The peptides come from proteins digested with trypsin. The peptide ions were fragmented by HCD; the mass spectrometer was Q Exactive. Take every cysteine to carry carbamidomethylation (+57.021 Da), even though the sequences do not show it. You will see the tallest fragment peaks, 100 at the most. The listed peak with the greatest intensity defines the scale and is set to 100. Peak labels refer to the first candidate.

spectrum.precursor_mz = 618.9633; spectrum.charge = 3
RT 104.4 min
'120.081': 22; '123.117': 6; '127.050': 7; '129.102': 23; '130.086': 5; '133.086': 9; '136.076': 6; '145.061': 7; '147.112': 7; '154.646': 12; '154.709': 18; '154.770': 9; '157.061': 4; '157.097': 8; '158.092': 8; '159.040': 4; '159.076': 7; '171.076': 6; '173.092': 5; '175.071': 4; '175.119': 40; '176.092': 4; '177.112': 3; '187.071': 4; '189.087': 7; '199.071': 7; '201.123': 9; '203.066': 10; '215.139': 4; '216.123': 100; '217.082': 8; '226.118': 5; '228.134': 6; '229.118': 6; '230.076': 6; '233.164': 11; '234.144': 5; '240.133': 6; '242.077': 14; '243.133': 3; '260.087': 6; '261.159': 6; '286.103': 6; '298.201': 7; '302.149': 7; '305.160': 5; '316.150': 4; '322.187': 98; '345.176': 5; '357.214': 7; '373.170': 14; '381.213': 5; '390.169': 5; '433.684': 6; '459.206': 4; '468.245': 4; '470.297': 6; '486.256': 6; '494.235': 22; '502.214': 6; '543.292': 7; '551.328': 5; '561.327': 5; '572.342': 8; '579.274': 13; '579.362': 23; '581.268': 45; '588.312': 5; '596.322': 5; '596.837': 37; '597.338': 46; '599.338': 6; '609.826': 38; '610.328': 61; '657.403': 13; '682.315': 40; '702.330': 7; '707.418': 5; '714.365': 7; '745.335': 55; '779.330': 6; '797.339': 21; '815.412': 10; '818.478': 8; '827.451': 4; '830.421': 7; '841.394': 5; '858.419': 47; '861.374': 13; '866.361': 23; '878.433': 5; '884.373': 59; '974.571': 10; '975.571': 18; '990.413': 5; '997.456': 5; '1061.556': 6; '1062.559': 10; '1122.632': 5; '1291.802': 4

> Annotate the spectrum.
175.119: y1+
322.187: y2+
494.235: y4+
581.268: y5+
682.315: y6+
797.339: y7+
884.373: y8+
997.456: y9+
145.061: b1+
260.087: b2+
373.170: b3+
502.214: b4+
745.335: b6+
858.419: b7+
486.256: b8++
158.092: y1-NH3+
305.160: y2-NH3+
779.330: y7-H2O+
390.169: y7-H2O++
866.361: y8-H2O+
433.684: y8-H2O++
242.077: b2-H2O+
841.394: b7-NH3+
345.176: a3+
830.421: a7+
171.076: int(TS-H2O)
175.071: int(SD-CO)
189.087: int(TS)
199.071: int(DT-H2O)
201.123: int(IS)
203.066: int(SD)
215.139: int(LE-CO)
217.082: int(DT)
229.118: int(DL)
243.133: int(LE)
316.150: int(ISD)
357.214: int(KDI)
470.297: int(KDII)
120.081: immonium F

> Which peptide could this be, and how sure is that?
#1 (carb)-TDLEKDIISDTSGDFR 90%

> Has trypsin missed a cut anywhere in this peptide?
Missed cleavages: 1; C-terminal to K5.

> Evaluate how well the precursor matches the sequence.
The m/z calculates to 618.9620, so the error is +2.0 ppm.

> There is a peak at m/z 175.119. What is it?
m/z 175.119 is assigned as y1+, that is, the last residue (R), charge 1+.